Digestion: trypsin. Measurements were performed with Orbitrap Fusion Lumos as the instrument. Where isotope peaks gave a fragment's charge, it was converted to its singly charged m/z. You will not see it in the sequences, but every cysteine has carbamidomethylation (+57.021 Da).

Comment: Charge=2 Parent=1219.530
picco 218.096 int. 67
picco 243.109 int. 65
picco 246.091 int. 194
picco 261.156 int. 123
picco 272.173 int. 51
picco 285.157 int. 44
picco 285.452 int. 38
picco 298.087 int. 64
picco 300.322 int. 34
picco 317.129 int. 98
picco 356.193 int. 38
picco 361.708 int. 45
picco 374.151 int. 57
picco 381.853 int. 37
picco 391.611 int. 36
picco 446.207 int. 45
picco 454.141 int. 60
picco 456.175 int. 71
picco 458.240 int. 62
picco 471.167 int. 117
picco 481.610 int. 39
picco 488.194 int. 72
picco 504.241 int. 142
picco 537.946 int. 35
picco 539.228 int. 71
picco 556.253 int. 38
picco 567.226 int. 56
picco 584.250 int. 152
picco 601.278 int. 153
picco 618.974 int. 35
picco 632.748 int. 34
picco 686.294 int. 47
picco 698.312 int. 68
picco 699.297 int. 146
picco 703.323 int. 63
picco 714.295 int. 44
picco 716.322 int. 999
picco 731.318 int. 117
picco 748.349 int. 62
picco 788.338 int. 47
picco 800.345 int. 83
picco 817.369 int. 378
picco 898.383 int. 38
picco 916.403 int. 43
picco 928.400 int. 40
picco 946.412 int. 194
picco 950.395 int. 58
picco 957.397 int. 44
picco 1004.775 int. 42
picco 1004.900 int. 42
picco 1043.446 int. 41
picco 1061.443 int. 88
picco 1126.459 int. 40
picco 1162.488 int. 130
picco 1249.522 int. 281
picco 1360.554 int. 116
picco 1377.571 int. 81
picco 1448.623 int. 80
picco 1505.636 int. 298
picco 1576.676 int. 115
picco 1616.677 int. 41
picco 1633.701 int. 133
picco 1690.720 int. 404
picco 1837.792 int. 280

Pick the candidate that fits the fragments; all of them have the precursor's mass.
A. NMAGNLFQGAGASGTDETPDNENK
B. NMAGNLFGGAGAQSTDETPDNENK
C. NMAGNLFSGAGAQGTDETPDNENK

Option: B; peptide: NMAGNLFGGAGAQSTDETPDNENK.

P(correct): 0.99
Marked peaks: 218.096 a(2), 243.109 int AGN, 246.091 b(2), 261.156 y(2), 285.157 int GNL, 317.129 b(3), 356.193 int AGNL, 374.151 b(4), 456.175 int PDNE, 471.167 b(5)-NH3, 488.194 b(5), 504.241 y(4), 584.250 b(6)-NH3, 601.278 b(6), 698.312 y(6)-H2O, 699.297 y(6)-NH3, 716.322 y(6), 731.318 b(7)-NH3, 748.349 b(7), 788.338 b(8)-NH3, 800.345 y(7)-NH3, 817.369 y(7), 916.403 b(10)-NH3, 928.400 y(8)-H2O, 946.412 y(8), 1061.443 y(9), 1162.488 y(10), 1249.522 y(11), 1360.554 y(12)-NH3, 1377.571 y(12), 1448.623 y(13), 1505.636 y(14), 1576.676 y(15), 1616.677 y(16)-NH3, 1633.701 y(16), 1690.720 y(17), 1837.792 y(18)